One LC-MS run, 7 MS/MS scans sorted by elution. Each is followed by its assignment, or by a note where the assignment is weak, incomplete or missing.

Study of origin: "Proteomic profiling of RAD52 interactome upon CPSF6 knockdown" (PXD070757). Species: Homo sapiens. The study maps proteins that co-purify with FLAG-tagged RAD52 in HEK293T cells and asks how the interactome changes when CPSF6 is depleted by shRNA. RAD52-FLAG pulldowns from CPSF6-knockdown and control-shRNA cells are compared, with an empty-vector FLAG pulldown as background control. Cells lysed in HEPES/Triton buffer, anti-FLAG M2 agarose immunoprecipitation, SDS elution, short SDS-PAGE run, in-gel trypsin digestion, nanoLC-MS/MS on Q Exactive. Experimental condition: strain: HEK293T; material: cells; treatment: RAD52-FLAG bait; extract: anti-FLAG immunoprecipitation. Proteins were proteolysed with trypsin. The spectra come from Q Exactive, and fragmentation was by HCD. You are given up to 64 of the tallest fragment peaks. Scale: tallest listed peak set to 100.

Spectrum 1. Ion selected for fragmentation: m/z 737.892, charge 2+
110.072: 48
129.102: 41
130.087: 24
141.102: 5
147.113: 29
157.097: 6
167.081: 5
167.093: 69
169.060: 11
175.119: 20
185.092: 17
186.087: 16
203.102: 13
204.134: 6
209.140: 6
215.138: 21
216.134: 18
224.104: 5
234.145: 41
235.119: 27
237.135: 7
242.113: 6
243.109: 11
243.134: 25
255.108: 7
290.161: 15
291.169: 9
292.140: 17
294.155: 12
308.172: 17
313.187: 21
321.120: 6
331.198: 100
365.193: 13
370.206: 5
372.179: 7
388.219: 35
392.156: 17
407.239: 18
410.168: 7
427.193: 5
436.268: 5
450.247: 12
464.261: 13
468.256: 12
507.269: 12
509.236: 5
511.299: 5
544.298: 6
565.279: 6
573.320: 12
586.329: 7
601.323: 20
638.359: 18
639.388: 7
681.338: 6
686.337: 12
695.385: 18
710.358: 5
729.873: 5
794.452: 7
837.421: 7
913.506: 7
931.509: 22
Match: ANGTTVHVGIH(+57.02)PSK (20%) or ANGTTVH(+57.02)VGIHPSK (5%) or other (75%)
What each peak is (top candidate):
110.072: 48 (H immonium)
129.102: 41 (y1-H2O)
130.087: 24 (y1-NH3)
141.102: 5 (none)
147.113: 29 (y1)
157.097: 6 (internal-VG)
167.081: 5 (internal-PS-H2O)
167.093: 69 (none)
169.060: 11 (b2-NH3)
175.119: 20 (none)
185.092: 17 (internal-PS)
186.087: 16 (b2)
203.102: 13 (internal-TT)
204.134: 6 (none)
209.140: 6 (internal-VH-CO)
215.138: 21 (none)
216.134: 18 (y2-H2O)
224.104: 5 (none)
234.145: 41 (y2)
235.119: 27 (none)
237.135: 7 (internal-VH)
242.113: 6 (none)
243.109: 11 (b3)
243.134: 25 (none)
255.108: 7 (none)
290.161: 15 (none)
291.169: 9 (none)
292.140: 17 (internal-H(+57.02)P)
294.155: 12 (internal-HVG)
308.172: 17 (internal-IH(+57.02))
313.187: 21 (y3-H2O)
321.120: 6 (none)
331.198: 100 (y3)
365.193: 13 (internal-GIH(+57.02))
370.206: 5 (none)
372.179: 7 (none)
388.219: 35 (none)
392.156: 17 (none)
407.239: 18 (internal-HVGI)
410.168: 7 (none)
427.193: 5 (b5-H2O)
436.268: 5 (none)
450.247: 12 (none)
464.261: 13 (internal-VGIH(+57.02))
468.256: 12 (none)
507.269: 12 (y4-H2O)
509.236: 5 (none)
511.299: 5 (none)
544.298: 6 (none)
565.279: 6 (none)
573.320: 12 (none)
586.329: 7 (none)
601.323: 20 (none)
638.359: 18 (y5)
639.388: 7 (none)
681.338: 6 (b7)
686.337: 12 (none)
695.385: 18 (y6)
710.358: 5 (none)
729.873: 5 (none)
794.452: 7 (y7)
837.421: 7 (b9)
913.506: 7 (y8-H2O)
931.509: 22 (y8)

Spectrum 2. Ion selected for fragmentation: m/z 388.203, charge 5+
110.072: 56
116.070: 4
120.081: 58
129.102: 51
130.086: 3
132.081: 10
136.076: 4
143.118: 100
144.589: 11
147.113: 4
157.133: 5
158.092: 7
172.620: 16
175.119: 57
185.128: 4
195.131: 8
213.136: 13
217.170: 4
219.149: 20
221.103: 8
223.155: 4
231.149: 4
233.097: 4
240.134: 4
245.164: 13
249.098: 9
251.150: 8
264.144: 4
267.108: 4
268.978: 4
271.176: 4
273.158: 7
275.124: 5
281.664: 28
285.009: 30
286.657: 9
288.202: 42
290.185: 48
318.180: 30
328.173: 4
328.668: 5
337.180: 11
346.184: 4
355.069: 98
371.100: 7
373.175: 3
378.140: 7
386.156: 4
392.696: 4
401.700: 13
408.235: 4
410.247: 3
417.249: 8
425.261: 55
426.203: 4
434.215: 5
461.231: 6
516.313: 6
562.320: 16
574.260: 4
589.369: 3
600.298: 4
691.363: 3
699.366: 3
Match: (+57.02)-IFVGGIKEDTEEHHLR (35%) or (+57.02)-LFVGGIKEDTEEHHLR (35%) or other (30%)
What each peak is (top candidate):
110.072: 56 (H immonium)
116.070: 4 (none)
120.081: 58 (F immonium)
129.102: 51 (none)
130.086: 3 (none)
132.081: 10 (none)
136.076: 4 (none)
143.118: 100 (a1)
144.589: 11 (none)
147.113: 4 (none)
157.133: 5 (none)
158.092: 7 (y1-NH3)
172.620: 16 (none)
175.119: 57 (y1)
185.128: 4 (none)
195.131: 8 (none)
213.136: 13 (y3 2+)
217.170: 4 (none)
219.149: 20 (none)
221.103: 8 (none)
223.155: 4 (internal-HL-CO)
231.149: 4 (none)
233.097: 4 (none)
240.134: 4 (none)
245.164: 13 (none)
249.098: 9 (internal-EH-H2O)
251.150: 8 (internal-HL)
264.144: 4 (none)
267.108: 4 (internal-EH)
268.978: 4 (none)
271.176: 4 (y2-NH3)
273.158: 7 (none)
275.124: 5 (internal-HH)
281.664: 28 (y4 2+)
285.009: 30 (none)
286.657: 9 (none)
288.202: 42 (y2)
290.185: 48 (a2)
318.180: 30 (b2)
328.173: 4 (none)
328.668: 5 (none)
337.180: 11 (y5-H2O 2+)
346.184: 4 (y5 2+)
355.069: 98 (none)
371.100: 7 (none)
373.175: 3 (none)
378.140: 7 (none)
386.156: 4 (none)
392.696: 4 (none)
401.700: 13 (y6-H2O 2+)
408.235: 4 (y3-NH3)
410.247: 3 (none)
417.249: 8 (b3)
425.261: 55 (y3)
426.203: 4 (none)
434.215: 5 (none)
461.231: 6 (y7 2+)
516.313: 6 (none)
562.320: 16 (y4)
574.260: 4 (y9-H2O 2+)
589.369: 3 (none)
600.298: 4 (none)
691.363: 3 (y5)
699.366: 3 (none)

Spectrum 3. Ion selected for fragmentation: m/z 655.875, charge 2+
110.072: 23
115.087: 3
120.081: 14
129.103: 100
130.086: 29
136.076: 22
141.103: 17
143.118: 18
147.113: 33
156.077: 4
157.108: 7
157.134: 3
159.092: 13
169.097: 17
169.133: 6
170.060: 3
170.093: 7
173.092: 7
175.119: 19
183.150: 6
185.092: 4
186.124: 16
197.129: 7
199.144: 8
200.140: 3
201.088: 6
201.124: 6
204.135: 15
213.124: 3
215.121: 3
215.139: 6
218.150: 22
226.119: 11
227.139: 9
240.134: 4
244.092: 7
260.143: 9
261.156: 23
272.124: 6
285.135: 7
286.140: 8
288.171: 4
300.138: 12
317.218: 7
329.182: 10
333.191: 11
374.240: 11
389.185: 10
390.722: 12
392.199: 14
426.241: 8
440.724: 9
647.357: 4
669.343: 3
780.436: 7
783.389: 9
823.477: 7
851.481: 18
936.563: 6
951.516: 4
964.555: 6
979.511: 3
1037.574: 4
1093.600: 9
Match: (+57.02)-RQPILDAIEAK (40%) or RQPILD(+57.02)AIEAK (35%) or other (25%)
What each peak is (top candidate):
110.072: 23 (none)
115.087: 3 (none)
120.081: 14 (none)
129.103: 100 (y1-H2O)
130.086: 29 (y1-NH3)
136.076: 22 (none)
141.103: 17 (none)
143.118: 18 (none)
147.113: 33 (y1)
156.077: 4 (none)
157.108: 7 (none)
157.134: 3 (none)
159.092: 13 (none)
169.097: 17 (none)
169.133: 6 (none)
170.060: 3 (none)
170.093: 7 (none)
173.092: 7 (none)
175.119: 19 (none)
183.150: 6 (none)
185.092: 4 (none)
186.124: 16 (none)
197.129: 7 (none)
199.144: 8 (none)
200.140: 3 (y2-H2O)
201.088: 6 (none)
201.124: 6 (y2-NH3)
204.135: 15 (none)
213.124: 3 (none)
215.121: 3 (none)
215.139: 6 (none)
218.150: 22 (y2)
226.119: 11 (none)
227.139: 9 (none)
240.134: 4 (none)
244.092: 7 (none)
260.143: 9 (none)
261.156: 23 (none)
272.124: 6 (none)
285.135: 7 (none)
286.140: 8 (none)
288.171: 4 (none)
300.138: 12 (none)
317.218: 7 (none)
329.182: 10 (y3-H2O)
333.191: 11 (none)
374.240: 11 (none)
389.185: 10 (none)
390.722: 12 (b6 2+)
392.199: 14 (none)
426.241: 8 (b7 2+)
440.724: 9 (none)
647.357: 4 (p-NH3 2+)
669.343: 3 (none)
780.436: 7 (b6)
783.389: 9 (none)
823.477: 7 (a7)
851.481: 18 (b7)
936.563: 6 (a8)
951.516: 4 (none)
964.555: 6 (b8)
979.511: 3 (none)
1037.574: 4 (none)
1093.600: 9 (b9)

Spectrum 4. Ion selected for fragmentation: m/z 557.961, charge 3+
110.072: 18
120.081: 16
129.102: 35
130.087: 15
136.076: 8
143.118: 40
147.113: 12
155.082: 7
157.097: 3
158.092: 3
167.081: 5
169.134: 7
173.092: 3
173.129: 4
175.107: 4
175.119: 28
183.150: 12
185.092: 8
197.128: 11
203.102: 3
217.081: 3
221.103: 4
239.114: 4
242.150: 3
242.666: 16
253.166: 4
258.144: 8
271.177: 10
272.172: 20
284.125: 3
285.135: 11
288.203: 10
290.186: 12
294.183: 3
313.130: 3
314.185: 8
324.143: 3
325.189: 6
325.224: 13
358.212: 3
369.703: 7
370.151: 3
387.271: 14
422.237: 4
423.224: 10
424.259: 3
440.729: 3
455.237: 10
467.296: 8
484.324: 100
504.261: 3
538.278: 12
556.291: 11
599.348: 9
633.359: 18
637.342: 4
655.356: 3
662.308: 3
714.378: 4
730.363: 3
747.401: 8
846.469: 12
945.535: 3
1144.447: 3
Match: (+57.02)-IFHTVTTTDDPVIR (65%) or IFH(+57.02)TVTTTDDPVIR (5%) or other (30%)
What each peak is (top candidate):
110.072: 18 (H immonium)
120.081: 16 (F immonium)
129.102: 35 (none)
130.087: 15 (none)
136.076: 8 (none)
143.118: 40 (a1)
147.113: 12 (none)
155.082: 7 (none)
157.097: 3 (none)
158.092: 3 (y1-NH3)
167.081: 5 (none)
169.134: 7 (internal-PV-CO)
173.092: 3 (none)
173.129: 4 (none)
175.107: 4 (internal-TT-CO)
175.119: 28 (y1)
183.150: 12 (none)
185.092: 8 (internal-TT-H2O)
197.128: 11 (internal-PV)
203.102: 3 (internal-TT)
217.081: 3 (internal-TD)
221.103: 4 (internal-HT-H2O)
239.114: 4 (internal-HT)
242.150: 3 (none)
242.666: 16 (y4 2+)
253.166: 4 (none)
258.144: 8 (none)
271.177: 10 (y2-NH3)
272.172: 20 (none)
284.125: 3 (none)
285.135: 11 (internal-FH)
288.203: 10 (y2)
290.186: 12 (a2)
294.183: 3 (none)
313.130: 3 (none)
314.185: 8 (none)
324.143: 3 (none)
325.189: 6 (none)
325.224: 13 (none)
358.212: 3 (none)
369.703: 7 (b6-H2O 2+)
370.151: 3 (none)
387.271: 14 (y3)
422.237: 4 (none)
423.224: 10 (none)
424.259: 3 (none)
440.729: 3 (none)
455.237: 10 (b3)
467.296: 8 (y4-NH3)
484.324: 100 (y4)
504.261: 3 (none)
538.278: 12 (b4-H2O)
556.291: 11 (b4)
599.348: 9 (y5)
633.359: 18 (none)
637.342: 4 (b5-H2O)
655.356: 3 (b5)
662.308: 3 (none)
714.378: 4 (y6)
730.363: 3 (none)
747.401: 8 (none)
846.469: 12 (none)
945.535: 3 (none)
1144.447: 3 (none)

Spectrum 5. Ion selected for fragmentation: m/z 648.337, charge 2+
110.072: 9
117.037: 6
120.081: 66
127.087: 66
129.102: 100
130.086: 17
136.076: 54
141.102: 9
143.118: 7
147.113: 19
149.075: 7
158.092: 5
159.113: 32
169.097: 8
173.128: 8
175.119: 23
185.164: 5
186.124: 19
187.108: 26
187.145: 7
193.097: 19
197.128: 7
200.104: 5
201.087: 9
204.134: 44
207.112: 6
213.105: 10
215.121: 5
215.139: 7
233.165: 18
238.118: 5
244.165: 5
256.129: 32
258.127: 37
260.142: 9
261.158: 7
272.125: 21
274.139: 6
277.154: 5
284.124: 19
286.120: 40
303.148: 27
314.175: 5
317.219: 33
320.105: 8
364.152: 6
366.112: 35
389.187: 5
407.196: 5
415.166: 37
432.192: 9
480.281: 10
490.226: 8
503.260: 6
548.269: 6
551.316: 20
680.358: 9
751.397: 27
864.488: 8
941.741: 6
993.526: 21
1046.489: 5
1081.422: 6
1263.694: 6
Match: (+43.01)-MKEIAEAYLGK (80%) or MK(+43.01)EIAEAYLGK (5%) or other (15%)
What each peak is (top candidate):
110.072: 9 (none)
117.037: 6 (none)
120.081: 66 (none)
127.087: 66 (none)
129.102: 100 (y1-H2O)
130.086: 17 (y1-NH3)
136.076: 54 (Y immonium)
141.102: 9 (none)
143.118: 7 (none)
147.113: 19 (y1)
149.075: 7 (none)
158.092: 5 (none)
159.113: 32 (none)
169.097: 8 (none)
173.128: 8 (none)
175.119: 23 (none)
185.164: 5 (none)
186.124: 19 (y2-H2O)
187.108: 26 (y2-NH3)
187.145: 7 (none)
193.097: 19 (none)
197.128: 7 (none)
200.104: 5 (none)
201.087: 9 (none)
204.134: 44 (y2)
207.112: 6 (none)
213.105: 10 (none)
215.121: 5 (none)
215.139: 7 (none)
233.165: 18 (none)
238.118: 5 (none)
244.165: 5 (none)
256.129: 32 (none)
258.127: 37 (none)
260.142: 9 (none)
261.158: 7 (none)
272.125: 21 (internal-AEA)
274.139: 6 (none)
277.154: 5 (none)
284.124: 19 (none)
286.120: 40 (b2-NH3)
303.148: 27 (b2)
314.175: 5 (none)
317.219: 33 (y3)
320.105: 8 (none)
364.152: 6 (internal-EAY)
366.112: 35 (none)
389.187: 5 (none)
407.196: 5 (none)
415.166: 37 (b3-NH3)
432.192: 9 (b3)
480.281: 10 (y4)
490.226: 8 (b8 2+)
503.260: 6 (none)
548.269: 6 (none)
551.316: 20 (y5)
680.358: 9 (y6)
751.397: 27 (y7)
864.488: 8 (y8)
941.741: 6 (none)
993.526: 21 (y9)
1046.489: 5 (none)
1081.422: 6 (none)
1263.694: 6 (none)

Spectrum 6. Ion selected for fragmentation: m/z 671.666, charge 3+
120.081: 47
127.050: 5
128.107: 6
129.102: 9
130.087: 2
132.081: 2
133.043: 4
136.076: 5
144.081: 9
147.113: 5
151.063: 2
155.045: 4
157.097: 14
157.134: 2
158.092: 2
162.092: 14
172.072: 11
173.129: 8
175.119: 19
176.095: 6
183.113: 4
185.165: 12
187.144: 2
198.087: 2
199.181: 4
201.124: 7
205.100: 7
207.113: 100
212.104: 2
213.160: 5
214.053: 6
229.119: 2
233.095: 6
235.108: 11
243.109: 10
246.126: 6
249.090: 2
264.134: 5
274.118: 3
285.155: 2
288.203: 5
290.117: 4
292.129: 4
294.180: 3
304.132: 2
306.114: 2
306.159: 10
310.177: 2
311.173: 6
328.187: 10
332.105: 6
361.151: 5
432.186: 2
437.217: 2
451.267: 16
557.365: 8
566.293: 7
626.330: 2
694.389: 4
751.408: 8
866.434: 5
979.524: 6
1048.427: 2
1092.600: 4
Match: SFGNALGNC(+57.02)ILDK(+57.02)DYLR (40%) or SFGNALGNC(+57.02)ILD(+57.02)KDYLR (30%) or other (30%)
What each peak is (top candidate):
120.081: 47 (F immonium)
127.050: 5 (none)
128.107: 6 (none)
129.102: 9 (none)
130.087: 2 (none)
132.081: 2 (none)
133.043: 4 (C(cam) immonium)
136.076: 5 (Y immonium)
144.081: 9 (none)
147.113: 5 (none)
151.063: 2 (none)
155.045: 4 (none)
157.097: 14 (none)
157.134: 2 (none)
158.092: 2 (y1-NH3)
162.092: 14 (none)
172.072: 11 (internal-GN)
173.129: 8 (none)
175.119: 19 (y1)
176.095: 6 (none)
183.113: 4 (none)
185.165: 12 (none)
187.144: 2 (none)
198.087: 2 (none)
199.181: 4 (none)
201.124: 7 (internal-LD-CO)
205.100: 7 (none)
207.113: 100 (a2)
212.104: 2 (none)
213.160: 5 (none)
214.053: 6 (none)
229.119: 2 (internal-LD)
233.095: 6 (none)
235.108: 11 (b2)
243.109: 10 (internal-GNA)
246.126: 6 (none)
249.090: 2 (none)
264.134: 5 (a3)
274.118: 3 (b3-H2O)
285.155: 2 (internal-LGN)
288.203: 5 (y2)
290.117: 4 (none)
292.129: 4 (b3)
294.180: 3 (none)
304.132: 2 (none)
306.114: 2 (none)
306.159: 10 (none)
310.177: 2 (none)
311.173: 6 (none)
328.187: 10 (none)
332.105: 6 (internal-GNC(+57.02))
361.151: 5 (none)
432.186: 2 (none)
437.217: 2 (none)
451.267: 16 (y3)
557.365: 8 (none)
566.293: 7 (y4)
626.330: 2 (none)
694.389: 4 (none)
751.408: 8 (y5)
866.434: 5 (y6)
979.524: 6 (y7)
1048.427: 2 (none)
1092.600: 4 (y8)

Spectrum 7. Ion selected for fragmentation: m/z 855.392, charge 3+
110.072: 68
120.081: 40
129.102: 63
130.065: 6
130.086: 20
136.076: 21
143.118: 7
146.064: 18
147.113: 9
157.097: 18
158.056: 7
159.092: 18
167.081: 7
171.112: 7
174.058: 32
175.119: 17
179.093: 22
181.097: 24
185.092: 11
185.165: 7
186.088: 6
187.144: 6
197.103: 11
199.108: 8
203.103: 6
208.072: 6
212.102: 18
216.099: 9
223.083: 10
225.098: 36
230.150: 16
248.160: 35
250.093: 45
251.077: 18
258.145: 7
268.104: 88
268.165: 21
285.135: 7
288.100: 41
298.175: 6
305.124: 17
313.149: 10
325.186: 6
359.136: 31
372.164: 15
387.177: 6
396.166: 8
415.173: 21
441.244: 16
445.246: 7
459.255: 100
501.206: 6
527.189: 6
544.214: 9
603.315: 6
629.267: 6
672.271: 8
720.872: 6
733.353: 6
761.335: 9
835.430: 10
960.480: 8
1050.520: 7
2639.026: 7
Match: (+43.01)-SHFEQWGTLTDC(+57.02)VVMRDPNTK (40%) or other (60%)
What each peak is:
110.072: 68 (H immonium)
120.081: 40 (F immonium)
129.102: 63 (y1-H2O)
130.065: 6 (none)
130.086: 20 (y1-NH3)
136.076: 21 (none)
143.118: 7 (none)
146.064: 18 (none)
147.113: 9 (y1)
157.097: 18 (none)
158.056: 7 (none)
159.092: 18 (W immonium)
167.081: 7 (none)
171.112: 7 (none)
174.058: 32 (none)
175.119: 17 (none)
179.093: 22 (none)
181.097: 24 (none)
185.092: 11 (none)
185.165: 7 (none)
186.088: 6 (none)
187.144: 6 (none)
197.103: 11 (none)
199.108: 8 (none)
203.103: 6 (none)
208.072: 6 (none)
212.102: 18 (internal-PN)
216.099: 9 (internal-NT)
223.083: 10 (none)
225.098: 36 (none)
230.150: 16 (y2-H2O)
248.160: 35 (y2)
250.093: 45 (b2-H2O)
251.077: 18 (none)
258.145: 7 (none)
268.104: 88 (b2)
268.165: 21 (none)
285.135: 7 (internal-HF)
288.100: 41 (none)
298.175: 6 (none)
305.124: 17 (none)
313.149: 10 (internal-PNT)
325.186: 6 (none)
359.136: 31 (none)
372.164: 15 (internal-QWG)
387.177: 6 (a3)
396.166: 8 (none)
415.173: 21 (b3)
441.244: 16 (y4-H2O)
445.246: 7 (none)
459.255: 100 (y4)
501.206: 6 (internal-EQWG)
527.189: 6 (none)
544.214: 9 (b4)
603.315: 6 (none)
629.267: 6 (none)
672.271: 8 (b5)
720.872: 6 (none)
733.353: 6 (none)
761.335: 9 (none)
835.430: 10 (none)
960.480: 8 (y8)
1050.520: 7 (none)
2639.026: 7 (none)